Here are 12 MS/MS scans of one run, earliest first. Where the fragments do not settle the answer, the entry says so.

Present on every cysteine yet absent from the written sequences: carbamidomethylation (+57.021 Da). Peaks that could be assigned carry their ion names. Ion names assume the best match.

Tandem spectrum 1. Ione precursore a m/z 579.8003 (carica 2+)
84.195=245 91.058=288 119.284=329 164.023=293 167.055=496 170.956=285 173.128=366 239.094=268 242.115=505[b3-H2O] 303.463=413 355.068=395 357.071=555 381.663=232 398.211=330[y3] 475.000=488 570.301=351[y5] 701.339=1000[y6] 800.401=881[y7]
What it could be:
1. GTTVVMATHNK - 90%
Bond coverage: 4 of 10
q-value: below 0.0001
Measured neutral mass: 1157.586 Da

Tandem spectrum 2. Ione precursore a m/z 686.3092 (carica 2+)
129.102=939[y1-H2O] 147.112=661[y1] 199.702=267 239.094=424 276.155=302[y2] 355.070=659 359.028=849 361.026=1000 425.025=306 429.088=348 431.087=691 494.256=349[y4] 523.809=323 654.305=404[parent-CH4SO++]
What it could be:
1. KTM[Oxidation]SDSPDFAEK - 90%
Bond coverage: 3 of 11
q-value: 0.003
Measured neutral mass: 1370.604 Da

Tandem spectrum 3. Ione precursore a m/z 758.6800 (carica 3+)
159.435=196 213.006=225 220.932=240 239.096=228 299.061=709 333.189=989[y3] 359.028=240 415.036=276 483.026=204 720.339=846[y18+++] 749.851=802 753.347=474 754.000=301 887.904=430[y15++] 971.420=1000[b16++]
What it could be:
1. DNNRPENVNYRNPENDGTR - 60%
Measured neutral mass: 2273.018 Da

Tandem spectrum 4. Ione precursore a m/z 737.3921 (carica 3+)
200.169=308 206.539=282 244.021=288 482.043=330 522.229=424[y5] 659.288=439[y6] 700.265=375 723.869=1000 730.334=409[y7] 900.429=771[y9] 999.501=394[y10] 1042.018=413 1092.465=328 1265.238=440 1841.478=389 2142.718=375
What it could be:
1. KLVEVAEKENAVAVAHGCTGK - 90%
Bond coverage: 5 of 20
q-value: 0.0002
Measured neutral mass: 2209.154 Da

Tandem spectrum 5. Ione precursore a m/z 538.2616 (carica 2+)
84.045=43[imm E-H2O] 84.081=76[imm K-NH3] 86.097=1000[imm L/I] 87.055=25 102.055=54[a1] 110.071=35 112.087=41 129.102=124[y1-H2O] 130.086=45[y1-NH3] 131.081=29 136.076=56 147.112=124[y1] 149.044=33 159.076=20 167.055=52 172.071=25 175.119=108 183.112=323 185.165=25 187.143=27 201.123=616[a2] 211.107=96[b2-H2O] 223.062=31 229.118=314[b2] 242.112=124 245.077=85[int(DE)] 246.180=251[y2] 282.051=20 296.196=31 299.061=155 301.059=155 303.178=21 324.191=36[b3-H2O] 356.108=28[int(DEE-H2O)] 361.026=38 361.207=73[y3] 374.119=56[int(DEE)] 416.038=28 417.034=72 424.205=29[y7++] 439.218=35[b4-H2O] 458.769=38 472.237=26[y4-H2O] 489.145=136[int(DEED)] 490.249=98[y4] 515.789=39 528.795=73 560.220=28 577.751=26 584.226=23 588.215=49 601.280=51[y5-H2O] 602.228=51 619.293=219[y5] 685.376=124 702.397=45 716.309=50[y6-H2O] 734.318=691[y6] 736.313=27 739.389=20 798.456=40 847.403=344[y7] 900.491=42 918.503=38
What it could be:
1. EVIDEEDVK - 99%
Bond coverage: 7 of 8
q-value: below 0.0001
Measured neutral mass: 1074.509 Da

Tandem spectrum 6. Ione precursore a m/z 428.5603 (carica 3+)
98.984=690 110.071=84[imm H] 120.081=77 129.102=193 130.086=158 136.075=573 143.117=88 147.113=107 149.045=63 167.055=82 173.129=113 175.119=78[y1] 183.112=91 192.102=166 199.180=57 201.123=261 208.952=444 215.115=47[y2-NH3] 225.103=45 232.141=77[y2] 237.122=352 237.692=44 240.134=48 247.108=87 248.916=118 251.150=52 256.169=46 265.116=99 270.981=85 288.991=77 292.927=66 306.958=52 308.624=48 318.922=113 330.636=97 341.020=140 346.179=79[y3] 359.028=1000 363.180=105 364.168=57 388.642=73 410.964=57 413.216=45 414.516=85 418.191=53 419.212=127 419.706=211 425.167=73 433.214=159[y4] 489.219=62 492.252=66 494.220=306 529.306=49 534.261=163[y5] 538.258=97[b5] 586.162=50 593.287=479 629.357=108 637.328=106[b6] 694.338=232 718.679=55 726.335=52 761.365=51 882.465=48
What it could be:
1. TDIHAVLTSNGR - 90%
Bond coverage: 7 of 11
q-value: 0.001
Measured neutral mass: 1282.659 Da

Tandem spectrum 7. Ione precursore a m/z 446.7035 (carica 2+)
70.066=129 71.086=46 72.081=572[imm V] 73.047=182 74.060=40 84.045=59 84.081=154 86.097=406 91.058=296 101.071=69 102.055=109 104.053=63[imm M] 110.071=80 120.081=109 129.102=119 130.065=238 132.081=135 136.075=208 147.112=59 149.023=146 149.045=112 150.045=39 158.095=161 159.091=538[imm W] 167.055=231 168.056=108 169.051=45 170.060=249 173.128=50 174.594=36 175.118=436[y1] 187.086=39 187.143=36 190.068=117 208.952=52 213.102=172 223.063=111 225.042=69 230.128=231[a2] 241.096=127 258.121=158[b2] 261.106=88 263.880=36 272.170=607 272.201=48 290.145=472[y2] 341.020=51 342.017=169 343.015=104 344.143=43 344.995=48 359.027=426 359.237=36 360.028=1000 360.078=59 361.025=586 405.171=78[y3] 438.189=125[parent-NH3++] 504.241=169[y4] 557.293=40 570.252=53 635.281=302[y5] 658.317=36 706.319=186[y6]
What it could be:
1. WAMVDDR - 99%
Bond coverage: 6 of 6
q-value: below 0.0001
Measured neutral mass: 891.392 Da

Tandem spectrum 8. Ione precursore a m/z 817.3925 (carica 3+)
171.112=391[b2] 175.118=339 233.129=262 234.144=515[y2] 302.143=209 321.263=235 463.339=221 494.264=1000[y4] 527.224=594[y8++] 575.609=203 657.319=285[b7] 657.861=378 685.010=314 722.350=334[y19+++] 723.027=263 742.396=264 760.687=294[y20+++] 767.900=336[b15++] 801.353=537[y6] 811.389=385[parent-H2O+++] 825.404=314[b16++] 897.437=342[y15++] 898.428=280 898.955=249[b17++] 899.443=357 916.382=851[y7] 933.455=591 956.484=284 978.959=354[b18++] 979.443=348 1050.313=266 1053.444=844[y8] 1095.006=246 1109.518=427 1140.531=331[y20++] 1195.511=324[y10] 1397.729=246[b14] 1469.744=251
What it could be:
1. GLDDGKAKELVEAAHDFCPYSK - 90%
Bond coverage: 10 of 21
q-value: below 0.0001
Measured neutral mass: 2449.156 Da

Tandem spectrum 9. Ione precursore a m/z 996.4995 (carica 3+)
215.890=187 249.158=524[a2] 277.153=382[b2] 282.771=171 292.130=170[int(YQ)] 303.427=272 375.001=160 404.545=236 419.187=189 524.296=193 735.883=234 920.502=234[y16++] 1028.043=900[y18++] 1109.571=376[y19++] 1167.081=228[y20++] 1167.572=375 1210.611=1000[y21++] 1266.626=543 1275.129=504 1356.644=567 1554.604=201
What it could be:
1. LYYQSDYSQQQIAEQLNISRPTVSR - 90%
Bond coverage: 6 of 24
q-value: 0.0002
Measured neutral mass: 2986.477 Da

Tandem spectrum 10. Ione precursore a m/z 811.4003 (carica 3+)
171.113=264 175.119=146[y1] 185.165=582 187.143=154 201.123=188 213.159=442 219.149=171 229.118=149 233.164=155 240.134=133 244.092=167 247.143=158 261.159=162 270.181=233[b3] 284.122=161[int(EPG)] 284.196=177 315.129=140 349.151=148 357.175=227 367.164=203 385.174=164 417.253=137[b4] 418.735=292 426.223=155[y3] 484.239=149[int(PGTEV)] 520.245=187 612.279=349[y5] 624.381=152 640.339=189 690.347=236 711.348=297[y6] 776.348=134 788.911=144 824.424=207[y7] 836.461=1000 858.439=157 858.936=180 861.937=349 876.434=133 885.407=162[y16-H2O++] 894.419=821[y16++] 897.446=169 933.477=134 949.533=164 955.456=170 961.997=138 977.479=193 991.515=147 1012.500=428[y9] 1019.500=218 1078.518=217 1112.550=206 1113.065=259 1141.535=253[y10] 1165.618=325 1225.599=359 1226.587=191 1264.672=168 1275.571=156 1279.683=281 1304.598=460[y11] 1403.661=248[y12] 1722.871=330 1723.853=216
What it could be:
1. GVIFVEPGTEVYEGMIVGEHNR - 99%
Bond coverage: 12 of 21
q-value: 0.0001
Measured neutral mass: 2431.179 Da

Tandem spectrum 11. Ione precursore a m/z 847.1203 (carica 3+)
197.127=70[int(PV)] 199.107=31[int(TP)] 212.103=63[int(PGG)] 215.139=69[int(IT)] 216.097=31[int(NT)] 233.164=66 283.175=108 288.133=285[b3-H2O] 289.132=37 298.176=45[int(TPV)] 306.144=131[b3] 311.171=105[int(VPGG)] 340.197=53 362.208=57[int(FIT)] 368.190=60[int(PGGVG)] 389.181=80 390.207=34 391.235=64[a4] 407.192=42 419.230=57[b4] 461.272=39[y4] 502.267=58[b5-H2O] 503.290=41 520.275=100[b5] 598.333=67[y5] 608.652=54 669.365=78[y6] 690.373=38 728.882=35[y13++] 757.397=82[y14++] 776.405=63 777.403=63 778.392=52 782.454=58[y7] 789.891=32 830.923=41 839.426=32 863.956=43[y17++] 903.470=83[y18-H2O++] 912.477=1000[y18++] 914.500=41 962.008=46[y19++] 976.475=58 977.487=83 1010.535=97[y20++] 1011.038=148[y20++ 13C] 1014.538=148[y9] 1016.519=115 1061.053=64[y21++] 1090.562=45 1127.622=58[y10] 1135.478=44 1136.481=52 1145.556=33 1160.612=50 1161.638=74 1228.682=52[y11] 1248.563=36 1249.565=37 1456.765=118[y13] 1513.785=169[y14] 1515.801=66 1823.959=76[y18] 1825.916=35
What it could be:
1. ASFITPVPGGVGPMTITMLAHNTVK - 99%
Bond coverage: 15 of 24
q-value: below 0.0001
Measured neutral mass: 2538.339 Da

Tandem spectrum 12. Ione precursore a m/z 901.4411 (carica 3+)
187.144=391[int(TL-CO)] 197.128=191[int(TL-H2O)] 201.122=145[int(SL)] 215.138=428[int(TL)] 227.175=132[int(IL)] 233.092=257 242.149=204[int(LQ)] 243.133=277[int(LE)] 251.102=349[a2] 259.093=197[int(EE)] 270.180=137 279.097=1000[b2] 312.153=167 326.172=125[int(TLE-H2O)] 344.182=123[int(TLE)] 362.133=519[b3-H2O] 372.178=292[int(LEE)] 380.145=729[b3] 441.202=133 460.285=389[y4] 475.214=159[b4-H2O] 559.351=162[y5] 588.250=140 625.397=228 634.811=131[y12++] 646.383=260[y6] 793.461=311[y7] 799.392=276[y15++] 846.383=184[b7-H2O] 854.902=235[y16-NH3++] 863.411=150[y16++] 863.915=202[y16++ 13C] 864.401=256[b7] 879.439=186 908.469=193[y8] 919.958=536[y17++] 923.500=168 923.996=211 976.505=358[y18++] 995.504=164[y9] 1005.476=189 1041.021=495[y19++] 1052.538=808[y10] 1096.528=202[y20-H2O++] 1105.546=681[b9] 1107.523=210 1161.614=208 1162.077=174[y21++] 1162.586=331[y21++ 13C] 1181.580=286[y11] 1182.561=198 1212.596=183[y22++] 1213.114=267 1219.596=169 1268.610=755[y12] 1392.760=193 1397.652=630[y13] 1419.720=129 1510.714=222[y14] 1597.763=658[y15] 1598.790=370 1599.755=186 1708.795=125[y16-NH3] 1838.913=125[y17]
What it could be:
1. YDTLEEILQSLESEGSDFSVNAKK - 99%
Bond coverage: 18 of 23
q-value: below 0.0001
Measured neutral mass: 2701.301 Da

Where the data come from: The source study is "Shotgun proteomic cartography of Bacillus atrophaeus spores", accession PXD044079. Organism(s): Bacillus atrophaeus ATCC 9372. The sample: strain: ATCC 9372; material: spores; extract: SDS-PAGE single band, trypsin digest. The protease here was trypsin. MS instrument: Q Exactive HF.